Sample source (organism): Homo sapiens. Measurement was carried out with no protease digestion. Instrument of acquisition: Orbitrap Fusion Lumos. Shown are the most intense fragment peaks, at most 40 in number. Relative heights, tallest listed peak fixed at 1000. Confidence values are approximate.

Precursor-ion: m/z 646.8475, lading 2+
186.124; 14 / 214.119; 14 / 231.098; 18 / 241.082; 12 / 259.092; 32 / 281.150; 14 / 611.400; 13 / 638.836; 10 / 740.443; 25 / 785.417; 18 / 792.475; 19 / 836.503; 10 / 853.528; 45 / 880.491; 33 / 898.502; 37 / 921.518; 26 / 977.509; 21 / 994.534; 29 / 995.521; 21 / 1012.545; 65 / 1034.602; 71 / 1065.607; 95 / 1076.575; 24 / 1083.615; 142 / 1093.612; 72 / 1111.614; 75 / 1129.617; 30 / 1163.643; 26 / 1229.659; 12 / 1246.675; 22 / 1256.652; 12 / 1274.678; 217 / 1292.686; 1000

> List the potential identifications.
EEIERKLNVY [very high]

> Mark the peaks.
a2+ = 231.098 | b2-H2O+ = 241.082 | b2+ = 259.092 | y2+ = 281.150 | b6+ = 785.417 | y6+ = 792.475 | b7-H2O+ = 880.491 | b7+ = 898.502 | y7+ = 921.518 | b8-H2O+ = 994.534 | b8-NH3+ = 995.521 | b8+ = 1012.545 | y8+ = 1034.602 | a9+ = 1083.615 | b9-H2O+ = 1093.612 | b9+ = 1111.614 | y9+ = 1163.643 | precursor+ = 1292.686

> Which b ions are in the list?
b2, b6, b7, b8 and b9.

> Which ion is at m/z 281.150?
m/z 281.150 is y2+: the last 2 residues (VY), charge 1+.